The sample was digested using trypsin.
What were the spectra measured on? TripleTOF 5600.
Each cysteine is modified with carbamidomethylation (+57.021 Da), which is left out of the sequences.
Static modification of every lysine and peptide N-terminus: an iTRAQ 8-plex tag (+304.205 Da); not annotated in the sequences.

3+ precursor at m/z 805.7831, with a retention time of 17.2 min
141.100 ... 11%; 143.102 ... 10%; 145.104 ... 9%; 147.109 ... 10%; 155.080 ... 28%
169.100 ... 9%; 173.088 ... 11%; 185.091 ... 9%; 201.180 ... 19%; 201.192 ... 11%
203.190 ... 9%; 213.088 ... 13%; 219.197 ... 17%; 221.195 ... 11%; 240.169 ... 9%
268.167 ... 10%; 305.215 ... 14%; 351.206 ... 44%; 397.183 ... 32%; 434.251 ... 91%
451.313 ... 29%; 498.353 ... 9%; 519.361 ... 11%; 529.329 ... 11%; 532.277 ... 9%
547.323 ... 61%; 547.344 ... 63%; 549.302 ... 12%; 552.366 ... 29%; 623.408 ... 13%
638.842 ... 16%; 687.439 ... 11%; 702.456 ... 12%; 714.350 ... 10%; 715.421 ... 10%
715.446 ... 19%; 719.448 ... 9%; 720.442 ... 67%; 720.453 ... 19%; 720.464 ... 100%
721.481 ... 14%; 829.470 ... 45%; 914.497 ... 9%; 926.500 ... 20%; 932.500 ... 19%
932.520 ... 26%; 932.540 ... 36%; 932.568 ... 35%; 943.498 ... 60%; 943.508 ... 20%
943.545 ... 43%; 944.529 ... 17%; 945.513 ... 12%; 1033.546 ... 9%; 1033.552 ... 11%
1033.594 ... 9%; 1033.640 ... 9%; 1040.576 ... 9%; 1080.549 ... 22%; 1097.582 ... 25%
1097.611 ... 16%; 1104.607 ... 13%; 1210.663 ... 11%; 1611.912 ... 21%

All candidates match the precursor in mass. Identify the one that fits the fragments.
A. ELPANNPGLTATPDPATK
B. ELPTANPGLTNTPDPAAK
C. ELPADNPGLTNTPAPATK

(A)
The counts of b and y ions that match are 15 for A, 3 for B and 7 for C.

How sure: 99%
Matched peaks:
* 434.251 = b1
* 547.344 = b2
* 829.470 = b5
* 932.540 = y6
* 397.183 = PANN internal
* 552.366 = y2
* 451.313 = y1
* 1097.582 = b8
* 1080.549 = b8-NH3
* 926.500 = b6-NH3
* 943.508 = b6
* 720.453 = y4
* 1104.607 = y8
* 623.408 = y3
* 702.456 = y4-H2O
* 529.329 = b2-H2O
* 1210.663 = b9
* 715.421 = b4
* 1040.576 = b7
* 1033.594 = y7